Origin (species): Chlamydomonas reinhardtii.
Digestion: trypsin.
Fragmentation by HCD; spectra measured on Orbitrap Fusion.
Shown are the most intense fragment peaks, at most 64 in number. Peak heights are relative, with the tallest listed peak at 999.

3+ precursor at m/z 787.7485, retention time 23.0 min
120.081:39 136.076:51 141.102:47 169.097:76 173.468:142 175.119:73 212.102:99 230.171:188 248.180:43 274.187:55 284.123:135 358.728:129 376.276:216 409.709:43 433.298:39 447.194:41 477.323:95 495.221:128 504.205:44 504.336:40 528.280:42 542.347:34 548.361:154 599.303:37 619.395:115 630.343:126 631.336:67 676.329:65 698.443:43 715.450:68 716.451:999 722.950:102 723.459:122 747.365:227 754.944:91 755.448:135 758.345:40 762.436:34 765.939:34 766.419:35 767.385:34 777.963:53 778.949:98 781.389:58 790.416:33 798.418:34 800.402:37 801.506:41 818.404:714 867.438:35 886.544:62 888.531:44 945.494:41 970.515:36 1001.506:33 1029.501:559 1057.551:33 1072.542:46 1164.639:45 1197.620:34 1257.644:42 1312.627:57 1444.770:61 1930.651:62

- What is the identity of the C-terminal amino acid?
  K, lysine.

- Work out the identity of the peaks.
  376.276: y1; 477.323: y2; 548.361: y3; 619.395: y4; 716.451: y5; 358.728: y5^2; 1164.639: y9; 676.329: b4; 747.365: b5; 818.404: b6; 1029.501: b8; 1312.627: b11; 698.443: y5-H2O; 1001.506: a8; 141.102: int(AP-CO); 169.097: int(AP); 212.102: int(PN); 284.123: int(PAD); 495.221: int(PNPAD); 504.205: int(PADYG); 136.076: imm(Y); 230.171: tag ion

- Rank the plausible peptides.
  1. [TMT6plex]-QC[Carbamidomethyl]GTAAPNPADYGLPAATK[TMT6plex] (99%)

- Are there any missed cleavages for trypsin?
  No missed cleavages.

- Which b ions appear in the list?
  b4, b5, b6, b8 and b11.

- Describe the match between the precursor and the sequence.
  The calculated m/z equals 787.7473; accordingly, the error equals +1.5 ppm.

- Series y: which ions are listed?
  y1, y2, y3, y4, y5 and y9.